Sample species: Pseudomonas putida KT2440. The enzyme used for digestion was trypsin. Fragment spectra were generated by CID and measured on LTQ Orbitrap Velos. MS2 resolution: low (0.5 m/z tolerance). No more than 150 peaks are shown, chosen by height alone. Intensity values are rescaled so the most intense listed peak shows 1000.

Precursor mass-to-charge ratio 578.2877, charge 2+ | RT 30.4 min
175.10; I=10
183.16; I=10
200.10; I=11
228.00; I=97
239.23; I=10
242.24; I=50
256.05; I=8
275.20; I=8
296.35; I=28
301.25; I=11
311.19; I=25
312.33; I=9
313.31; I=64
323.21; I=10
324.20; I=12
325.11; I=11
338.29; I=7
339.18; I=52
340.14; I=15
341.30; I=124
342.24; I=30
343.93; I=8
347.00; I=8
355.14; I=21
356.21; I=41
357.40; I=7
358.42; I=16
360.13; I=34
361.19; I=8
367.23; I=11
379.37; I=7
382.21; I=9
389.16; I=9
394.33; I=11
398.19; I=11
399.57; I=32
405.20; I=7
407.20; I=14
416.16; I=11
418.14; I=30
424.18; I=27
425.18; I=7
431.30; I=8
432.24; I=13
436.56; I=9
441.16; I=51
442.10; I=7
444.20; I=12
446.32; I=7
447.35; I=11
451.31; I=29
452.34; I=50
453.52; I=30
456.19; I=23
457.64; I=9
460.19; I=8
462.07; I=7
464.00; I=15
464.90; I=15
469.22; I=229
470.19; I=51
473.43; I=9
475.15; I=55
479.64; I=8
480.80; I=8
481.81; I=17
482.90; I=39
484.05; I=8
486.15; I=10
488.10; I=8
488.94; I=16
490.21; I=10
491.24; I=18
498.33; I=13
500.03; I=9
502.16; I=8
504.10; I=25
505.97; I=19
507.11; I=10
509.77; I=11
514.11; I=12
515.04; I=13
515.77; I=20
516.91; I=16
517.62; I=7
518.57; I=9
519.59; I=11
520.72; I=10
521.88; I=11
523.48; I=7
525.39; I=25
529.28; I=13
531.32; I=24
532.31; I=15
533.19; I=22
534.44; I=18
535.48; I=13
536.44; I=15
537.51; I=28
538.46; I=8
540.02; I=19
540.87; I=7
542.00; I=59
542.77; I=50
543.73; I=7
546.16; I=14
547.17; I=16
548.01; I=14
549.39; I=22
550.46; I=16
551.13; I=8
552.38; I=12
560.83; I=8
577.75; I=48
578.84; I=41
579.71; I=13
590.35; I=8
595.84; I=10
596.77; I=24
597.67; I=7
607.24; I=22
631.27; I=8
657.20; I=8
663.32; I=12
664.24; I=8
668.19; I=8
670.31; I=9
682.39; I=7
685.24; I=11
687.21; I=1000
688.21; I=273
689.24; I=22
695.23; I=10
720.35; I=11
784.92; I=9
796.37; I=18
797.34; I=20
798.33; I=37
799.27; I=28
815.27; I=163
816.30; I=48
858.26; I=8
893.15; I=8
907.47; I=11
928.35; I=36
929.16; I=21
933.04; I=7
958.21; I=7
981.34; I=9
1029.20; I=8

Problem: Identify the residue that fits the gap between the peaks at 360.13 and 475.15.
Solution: The gap comes to 115.02. The residue that fits is aspartate (D), residue mass 115.03.

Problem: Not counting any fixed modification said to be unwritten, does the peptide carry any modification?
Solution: The answer is no.

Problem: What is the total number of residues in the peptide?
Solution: Residue count: 11.

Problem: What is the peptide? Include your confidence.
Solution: {"AGVLQPDDGQR": "almost certain, 99%"}

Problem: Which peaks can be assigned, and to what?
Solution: 687.21 y6, 688.21 y6 isotope, 469.22 b5, 815.27 y7, 341.30 b4, 228.00 b3, 475.15 y4, 470.19 b5 isotope, 441.16 a5, 816.30 y7 isotope, 798.33 y7-NH3, 928.35 y8, 360.13 y3, 451.31 b5-H2O, 929.16 y8 isotope, 797.34 y7-H2O, 361.19 y3 isotope